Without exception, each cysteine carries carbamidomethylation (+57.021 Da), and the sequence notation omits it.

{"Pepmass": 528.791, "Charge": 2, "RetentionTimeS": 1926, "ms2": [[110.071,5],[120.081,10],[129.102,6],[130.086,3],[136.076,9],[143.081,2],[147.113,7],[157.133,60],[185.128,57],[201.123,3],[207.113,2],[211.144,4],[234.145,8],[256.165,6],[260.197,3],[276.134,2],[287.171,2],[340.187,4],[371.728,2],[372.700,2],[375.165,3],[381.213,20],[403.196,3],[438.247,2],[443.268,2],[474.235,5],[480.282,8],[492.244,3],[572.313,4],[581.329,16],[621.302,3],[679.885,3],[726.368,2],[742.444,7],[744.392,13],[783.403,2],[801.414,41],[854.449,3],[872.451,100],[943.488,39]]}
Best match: LAAGYTVFSK [high, 99%]
PTMs: none | Theoretical neutral mass: 1055.5651 Da | Share of listed intensity explained: 87% | Bond coverage: 9 of 9 | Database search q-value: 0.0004 | Neutral mass: 1055.567 Da | Order not shown by the fragments: none
Peaks accounted for: 120.081 (imm F), 129.102 (y(1)-H2O), 130.086 (y(1)-NH3), 136.076 (imm Y), 143.081 (AA internal), 147.113 (y(1)), 157.133 (a(2)), 185.128 (b(2)), 201.123 (TV internal), 234.145 (y(2)), 256.165 (b(3)), 372.700 (y(6)++), 381.213 (y(3)), 480.282 (y(4)), 581.329 (y(5)), 744.392 (y(6)), 783.403 (y(7)-H2O), 801.414 (y(7)), 872.451 (y(8)), 943.488 (y(9))

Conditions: The sample: run type: standard; material: synthetic tryptic peptide pool. Acquisition details: instrument Orbitrap Fusion ETD, fragmentation HCD. Origin: chemical peptide synthesis.